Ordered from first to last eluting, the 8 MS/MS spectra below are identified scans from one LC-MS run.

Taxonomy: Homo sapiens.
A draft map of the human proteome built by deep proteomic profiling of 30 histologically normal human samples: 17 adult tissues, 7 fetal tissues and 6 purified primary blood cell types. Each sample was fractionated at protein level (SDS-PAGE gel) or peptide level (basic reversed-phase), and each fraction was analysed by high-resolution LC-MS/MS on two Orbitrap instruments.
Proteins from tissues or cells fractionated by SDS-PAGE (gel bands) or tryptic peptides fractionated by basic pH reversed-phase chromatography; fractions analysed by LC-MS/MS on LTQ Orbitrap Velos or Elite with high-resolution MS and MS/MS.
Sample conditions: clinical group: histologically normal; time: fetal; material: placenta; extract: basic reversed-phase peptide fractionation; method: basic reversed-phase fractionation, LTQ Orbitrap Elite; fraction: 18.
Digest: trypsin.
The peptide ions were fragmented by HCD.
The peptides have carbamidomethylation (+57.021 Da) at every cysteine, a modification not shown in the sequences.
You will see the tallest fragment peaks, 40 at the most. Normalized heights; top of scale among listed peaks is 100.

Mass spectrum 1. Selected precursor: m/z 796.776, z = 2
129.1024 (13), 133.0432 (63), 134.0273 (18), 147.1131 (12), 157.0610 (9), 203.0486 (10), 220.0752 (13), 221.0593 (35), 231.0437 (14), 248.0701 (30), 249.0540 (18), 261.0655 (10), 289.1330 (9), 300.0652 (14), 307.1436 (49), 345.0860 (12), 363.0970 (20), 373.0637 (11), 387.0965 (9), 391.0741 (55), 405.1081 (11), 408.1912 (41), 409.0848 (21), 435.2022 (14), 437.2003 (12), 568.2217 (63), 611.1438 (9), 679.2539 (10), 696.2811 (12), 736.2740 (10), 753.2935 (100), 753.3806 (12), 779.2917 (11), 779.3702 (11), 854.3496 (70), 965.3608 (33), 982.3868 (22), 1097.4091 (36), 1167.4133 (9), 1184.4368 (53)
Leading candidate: CSCSDQ[+0.9840]TGQCTCK, probability 98%
PTMs: deamidation on Q6
Chemical formula: C56H93N19O27S4
Theoretical neutral mass: 1591.5371 Da
Bonds covered: 7 of 12
From protein: Laminin subunit alpha-2 (LAMA2, P24043)
Peak labels: 129.1024 -> y1-H2O+, 133.0432 -> a1+, 147.1131 -> y1+, 220.0752 -> a2+, 248.0701 -> b2+, 289.1330 -> y2-H2O+, 307.1436 -> y2+, 345.0860 -> int CSD-H2O, 363.0970 -> int CSD, 408.1912 -> y3+, 568.2217 -> y4+, 679.2539 -> y5-NH3+, 696.2811 -> y5+, 736.2740 -> y6-NH3+, 854.3496 -> y7+

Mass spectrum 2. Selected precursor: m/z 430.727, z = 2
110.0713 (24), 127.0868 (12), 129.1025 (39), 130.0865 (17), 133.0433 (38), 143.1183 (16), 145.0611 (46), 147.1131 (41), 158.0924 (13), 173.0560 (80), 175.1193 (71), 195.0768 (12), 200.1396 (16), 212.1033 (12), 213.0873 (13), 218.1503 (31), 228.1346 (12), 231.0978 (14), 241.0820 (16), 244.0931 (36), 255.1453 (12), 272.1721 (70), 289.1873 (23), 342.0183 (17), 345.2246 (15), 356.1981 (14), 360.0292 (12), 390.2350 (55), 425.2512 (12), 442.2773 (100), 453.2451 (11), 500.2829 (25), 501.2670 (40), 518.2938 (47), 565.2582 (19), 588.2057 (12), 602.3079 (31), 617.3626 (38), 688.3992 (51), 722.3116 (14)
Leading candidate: [+43.0058]-EAVQTAAK, probability 99%
PTMs: carbamylation on the N-terminus
Chemical formula: C35H61N11O14
Theoretical neutral mass: 859.4399 Da
Bonds covered: 7 of 7
From protein: Aspartyl aminopeptidase (DNPEP, Q9ULA0)
Peak labels: 129.1025 -> y1-H2O+, 130.0865 -> y1-NH3+, 145.0611 -> a1+, 147.1131 -> y1+, 173.0560 -> b1+, 200.1396 -> y2-H2O+, 218.1503 -> y2+, 228.1346 -> int VQ, 244.0931 -> b2+, 289.1873 -> y3+, 390.2350 -> y4+, 500.2829 -> y5-H2O+, 501.2670 -> y5-NH3+, 518.2938 -> y5+, 617.3626 -> y6+, 688.3992 -> y7+

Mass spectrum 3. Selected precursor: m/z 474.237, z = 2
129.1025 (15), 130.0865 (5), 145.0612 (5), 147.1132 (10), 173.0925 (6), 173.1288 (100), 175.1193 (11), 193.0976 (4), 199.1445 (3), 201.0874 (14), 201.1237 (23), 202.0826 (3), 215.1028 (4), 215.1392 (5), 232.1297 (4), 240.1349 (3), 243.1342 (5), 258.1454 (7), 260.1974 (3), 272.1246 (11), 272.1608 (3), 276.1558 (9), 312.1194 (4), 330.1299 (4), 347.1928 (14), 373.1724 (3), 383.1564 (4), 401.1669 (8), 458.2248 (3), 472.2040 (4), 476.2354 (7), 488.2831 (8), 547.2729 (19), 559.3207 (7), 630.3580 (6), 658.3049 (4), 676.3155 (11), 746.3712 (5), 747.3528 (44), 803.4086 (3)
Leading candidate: SLAQ[+0.9840]AEAEK, probability 99%
PTMs: deamidation on Q4
Chemical formula: C39H66N10O17
Theoretical neutral mass: 946.4607 Da
Bonds covered: 7 of 8
From protein: Plectin (PLEC, Q15149)
Peak labels: 129.1025 -> y1-H2O+, 130.0865 -> y1-NH3+, 147.1132 -> y1+, 173.0925 -> int AQ[+0.9840]-CO, 173.1288 -> a2+, 201.0874 -> int AQ[+0.9840], 201.1237 -> b2+, 258.1454 -> y2-H2O+, 272.1246 -> int AQ[+0.9840]A, 272.1608 -> b3+, 276.1558 -> y2+, 312.1194 -> int Q[+0.9840]AE-H2O, 330.1299 -> int Q[+0.9840]AE, 347.1928 -> y3+, 401.1669 -> int AQ[+0.9840]AE, 458.2248 -> y4-H2O+, 476.2354 -> y4+, 547.2729 -> y5+, 658.3049 -> y6-H2O+, 676.3155 -> y6+, 747.3528 -> y7+

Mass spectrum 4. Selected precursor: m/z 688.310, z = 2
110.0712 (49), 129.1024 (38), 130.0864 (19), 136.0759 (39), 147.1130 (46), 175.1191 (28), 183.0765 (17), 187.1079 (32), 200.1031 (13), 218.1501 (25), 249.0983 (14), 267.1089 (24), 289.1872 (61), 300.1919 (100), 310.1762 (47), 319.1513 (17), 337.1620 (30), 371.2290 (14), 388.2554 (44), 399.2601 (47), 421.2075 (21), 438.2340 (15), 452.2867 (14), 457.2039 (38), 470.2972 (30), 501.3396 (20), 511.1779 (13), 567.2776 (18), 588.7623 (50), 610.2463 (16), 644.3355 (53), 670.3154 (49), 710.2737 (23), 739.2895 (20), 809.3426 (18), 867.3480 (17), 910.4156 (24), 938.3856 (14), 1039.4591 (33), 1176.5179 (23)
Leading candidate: AQHEDQ[+0.9840]VEQYK, probability 99%
PTMs: deamidation on Q6
Chemical formula: C58H86N16O23
Theoretical neutral mass: 1374.6052 Da
Bonds covered: 8 of 10
From protein: Prelamin-A/C (LMNA, P02545)
Peak labels: 110.0712 -> Imm-H, 129.1024 -> y1-H2O+, 130.0864 -> y1-NH3+, 136.0759 -> Imm-Y, 147.1130 -> y1+, 183.0765 -> b2-NH3+, 200.1031 -> b2+, 249.0983 -> int HE-H2O, 267.1089 -> int HE, 310.1762 -> y2+, 319.1513 -> b3-H2O+, 337.1620 -> b3+, 421.2075 -> y3-NH3+, 438.2340 -> y3+, 511.1779 -> int HEDQ[+0.9840], 567.2776 -> y4+, 588.7623 -> y9++, 710.2737 -> b6+, 809.3426 -> b7+, 910.4156 -> y7+, 938.3856 -> b8+, 1039.4591 -> y8+, 1176.5179 -> y9+

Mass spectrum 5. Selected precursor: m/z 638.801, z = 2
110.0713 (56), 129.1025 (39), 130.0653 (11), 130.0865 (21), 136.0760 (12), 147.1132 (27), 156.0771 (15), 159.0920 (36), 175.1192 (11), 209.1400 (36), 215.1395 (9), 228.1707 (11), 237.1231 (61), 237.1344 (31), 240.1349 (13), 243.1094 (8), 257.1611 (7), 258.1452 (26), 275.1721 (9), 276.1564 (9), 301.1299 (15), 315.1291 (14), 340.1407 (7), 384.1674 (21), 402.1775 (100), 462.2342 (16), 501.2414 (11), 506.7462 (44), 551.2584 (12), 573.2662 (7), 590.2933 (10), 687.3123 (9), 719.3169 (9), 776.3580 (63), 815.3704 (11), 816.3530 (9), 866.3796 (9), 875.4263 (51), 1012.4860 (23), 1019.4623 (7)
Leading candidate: TYHVGEQWQ[+0.9840]K, probability 95%
PTMs: deamidation on Q9
Chemical formula: C58H81N15O18
Theoretical neutral mass: 1275.5884 Da
Bonds covered: 7 of 9
From protein: Fibronectin (FN1, P02751)
Peak labels: 110.0713 -> Imm-H, 129.1025 -> y1-H2O+, 130.0865 -> y1-NH3+, 136.0760 -> Imm-Y, 147.1132 -> y1+, 159.0920 -> Imm-W, 209.1400 -> int HV-CO, 237.1231 -> a2+, 237.1344 -> int HV, 258.1452 -> y2-H2O+, 276.1564 -> y2+, 301.1299 -> int YH, 315.1291 -> int GEQ, 384.1674 -> b3-H2O+, 402.1775 -> b3+, 462.2342 -> y3+, 501.2414 -> b4+, 506.7462 -> y8++, 573.2662 -> y4-NH3+, 590.2933 -> y4+, 687.3123 -> b6+, 776.3580 -> y6+, 815.3704 -> b7+, 875.4263 -> y7+, 1012.4860 -> y8+

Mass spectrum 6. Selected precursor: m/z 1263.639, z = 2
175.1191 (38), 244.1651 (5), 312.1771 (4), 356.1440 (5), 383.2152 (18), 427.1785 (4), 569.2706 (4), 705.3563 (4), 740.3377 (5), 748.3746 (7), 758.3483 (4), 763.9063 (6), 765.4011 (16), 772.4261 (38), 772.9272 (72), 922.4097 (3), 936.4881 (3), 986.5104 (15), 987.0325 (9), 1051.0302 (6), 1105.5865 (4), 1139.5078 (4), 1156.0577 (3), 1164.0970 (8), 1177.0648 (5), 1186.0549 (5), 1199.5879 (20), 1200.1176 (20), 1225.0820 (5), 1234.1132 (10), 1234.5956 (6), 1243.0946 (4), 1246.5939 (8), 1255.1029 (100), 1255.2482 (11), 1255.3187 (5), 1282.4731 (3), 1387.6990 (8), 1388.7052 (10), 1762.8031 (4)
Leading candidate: EAPEEAQLDRPGQGIAVPVGEAHR, probability 90%
PTMs: none
Chemical formula: C107H172N34O37
Theoretical neutral mass: 2525.2623 Da
Bonds covered: 6 of 23
From protein: Solute carrier family 38 member 10 (SLC38A10, Q9HBR0)
Peak labels: 175.1191 -> y1+, 312.1771 -> y2+, 356.1440 -> int PEE, 383.2152 -> y3+, 427.1785 -> b4+, 748.3746 -> y7-NH3+, 763.9063 -> y15-NH3++, 765.4011 -> y7+, 772.4261 -> y15++

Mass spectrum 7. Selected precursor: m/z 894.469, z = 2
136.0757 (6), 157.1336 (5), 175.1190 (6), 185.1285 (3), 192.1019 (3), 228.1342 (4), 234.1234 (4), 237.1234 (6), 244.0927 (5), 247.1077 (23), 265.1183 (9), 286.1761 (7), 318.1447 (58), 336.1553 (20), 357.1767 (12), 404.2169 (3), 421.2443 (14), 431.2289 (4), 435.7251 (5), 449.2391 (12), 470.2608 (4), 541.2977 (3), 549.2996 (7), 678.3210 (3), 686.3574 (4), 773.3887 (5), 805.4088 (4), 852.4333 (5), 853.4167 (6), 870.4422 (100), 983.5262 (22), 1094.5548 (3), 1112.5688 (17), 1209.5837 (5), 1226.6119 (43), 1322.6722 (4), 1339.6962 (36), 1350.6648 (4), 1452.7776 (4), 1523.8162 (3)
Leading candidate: YTAILNQ[+0.9840]IPSHSSSIR, probability 98%
PTMs: deamidation on Q7
Chemical formula: C78H126N22O26
Theoretical neutral mass: 1786.9214 Da
Bonds covered: 11 of 15
From protein: Collagen alpha-1(XIV) chain (COL14A1, Q05707)
Peak labels: 136.0757 -> Imm-Y, 157.1336 -> int AI-CO, 175.1190 -> y1+, 185.1285 -> int AI, 228.1342 -> int LN, 237.1234 -> a2+, 244.0927 -> int NQ[+0.9840], 247.1077 -> b2-H2O+, 265.1183 -> b2+, 286.1761 -> int TAI, 318.1447 -> b3-H2O+, 336.1553 -> b3+, 357.1767 -> int LNQ[+0.9840], 421.2443 -> a4+, 431.2289 -> b4-H2O+, 435.7251 -> y8++, 449.2391 -> b4+, 470.2608 -> int ILNQ[+0.9840], 549.2996 -> y5+, 686.3574 -> y6+, 773.3887 -> y7+, 805.4088 -> b7+, 852.4333 -> y8-H2O+, 853.4167 -> y8-NH3+, 870.4422 -> y8+, 983.5262 -> y9+, 1094.5548 -> y10-H2O+, 1112.5688 -> y10+, 1209.5837 -> y11-NH3+, 1226.6119 -> y11+, 1322.6722 -> y12-NH3+, 1339.6962 -> y12+, 1452.7776 -> y13+, 1523.8162 -> y14+

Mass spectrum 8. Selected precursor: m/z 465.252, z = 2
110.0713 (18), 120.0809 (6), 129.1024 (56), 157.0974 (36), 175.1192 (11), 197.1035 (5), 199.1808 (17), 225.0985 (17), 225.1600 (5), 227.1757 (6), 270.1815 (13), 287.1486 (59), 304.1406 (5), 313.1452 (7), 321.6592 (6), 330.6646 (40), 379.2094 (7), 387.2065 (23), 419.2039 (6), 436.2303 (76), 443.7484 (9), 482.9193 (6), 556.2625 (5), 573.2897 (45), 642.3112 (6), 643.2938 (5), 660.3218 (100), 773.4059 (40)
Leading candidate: [+43.0058]-ILSHGGFR, probability 99%
PTMs: carbamylation on the N-terminus
Chemical formula: C41H64N14O11
Theoretical neutral mass: 928.4879 Da
Bonds covered: 6 of 7
From protein: Interleukin enhancer-binding factor 2 (ILF2, Q12905)
Peak labels: 110.0713 -> Imm-H, 120.0809 -> Imm-F, 129.1024 -> a1+, 157.0974 -> b1+, 175.1192 -> y1+, 197.1035 -> int SH-CO, 225.0985 -> int SH, 270.1815 -> b2+, 287.1486 -> y5++, 321.6592 -> y6-H2O++, 330.6646 -> y6++, 379.2094 -> y3+, 387.2065 -> y7++, 419.2039 -> y4-NH3+, 436.2303 -> y4+, 556.2625 -> y5-NH3+, 573.2897 -> y5+, 642.3112 -> y6-H2O+, 643.2938 -> y6-NH3+, 660.3218 -> y6+, 773.4059 -> y7+